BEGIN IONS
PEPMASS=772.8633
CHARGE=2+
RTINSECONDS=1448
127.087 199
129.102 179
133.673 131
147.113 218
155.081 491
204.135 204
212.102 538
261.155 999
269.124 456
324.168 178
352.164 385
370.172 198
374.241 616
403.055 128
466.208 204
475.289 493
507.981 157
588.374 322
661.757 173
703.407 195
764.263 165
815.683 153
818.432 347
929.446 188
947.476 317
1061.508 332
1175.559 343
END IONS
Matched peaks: y_1+ (147.113), y_2+ (204.135), y_3+ (261.155), y_4+ (374.241), y_5+ (475.289), y_6+ (588.374), y_7+ (703.407), y_8+ (818.432), y_9+ (947.476), y_10+ (1061.508), y_11+ (1175.559), b_2+ (155.081), b_3+ (212.102), b_4+ (269.124), b_5+ (370.172), y_1-H2O+ (129.102), y_9-H2O+ (929.446), b_5-H2O+ (352.164), b_6-H2O+ (466.208), a_2+ (127.087)
Best match: [+26.0157]-AGGGTNNEDDLTLGGK (prob. 0.90)
Modifications: an acetaldehyde adduct on the N-terminus; Precursor mass error: +0.4 ppm; Share of listed intensity explained: 87%; Cleavages seen: 14 of 15; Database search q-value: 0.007; Measured neutral mass: 1543.712 Da; Order not shown by the fragments: A1-G2

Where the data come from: Digest: trypsin. Data were collected with HCD fragmentation on Q Exactive HF.